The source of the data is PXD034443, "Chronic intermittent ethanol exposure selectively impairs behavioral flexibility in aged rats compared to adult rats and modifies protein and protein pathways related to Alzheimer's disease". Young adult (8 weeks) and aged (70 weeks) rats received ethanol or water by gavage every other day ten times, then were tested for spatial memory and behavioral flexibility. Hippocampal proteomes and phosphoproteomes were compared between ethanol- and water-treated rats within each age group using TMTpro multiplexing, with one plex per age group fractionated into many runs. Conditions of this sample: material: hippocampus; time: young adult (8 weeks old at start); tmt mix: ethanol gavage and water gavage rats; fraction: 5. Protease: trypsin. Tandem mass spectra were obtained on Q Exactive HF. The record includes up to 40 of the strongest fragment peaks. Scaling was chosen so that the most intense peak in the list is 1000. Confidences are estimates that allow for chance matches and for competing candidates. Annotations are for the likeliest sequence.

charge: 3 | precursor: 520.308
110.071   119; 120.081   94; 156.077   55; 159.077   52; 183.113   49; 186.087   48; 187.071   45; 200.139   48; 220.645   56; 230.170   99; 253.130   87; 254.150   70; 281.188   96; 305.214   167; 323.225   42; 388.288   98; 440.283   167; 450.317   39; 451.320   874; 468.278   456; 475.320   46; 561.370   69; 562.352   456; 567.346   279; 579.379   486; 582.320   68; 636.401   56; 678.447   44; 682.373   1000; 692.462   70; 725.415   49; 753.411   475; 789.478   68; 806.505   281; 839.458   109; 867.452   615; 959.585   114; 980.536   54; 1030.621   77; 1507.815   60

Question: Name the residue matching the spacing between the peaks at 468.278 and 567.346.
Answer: The gap equals 99.068 and corresponds to valine (V), which has a residue mass of 99.068.

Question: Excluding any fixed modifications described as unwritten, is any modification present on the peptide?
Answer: Yes, it bears a TMTpro tag on the N-terminus and a TMTpro tag on K8.

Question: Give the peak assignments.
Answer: y1 at 451.320, y2 at 579.379, y3 at 692.462, y4 at 806.505, b1 at 468.278, b2 at 567.346, b3 at 682.373, b4 at 753.411, b5 at 867.452, b6 at 980.536, y2-18 at 561.370, y2-17 at 562.352, y4-17 at 789.478, a1 at 440.283, a4 at 725.415, a5 at 839.458, DA-28 internal at 159.077, AN internal at 186.087, DA internal at 187.071, whole tag at 305.214

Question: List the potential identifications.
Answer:
1. [+304.2071]-YVDANLQK[+304.2071], probability 99%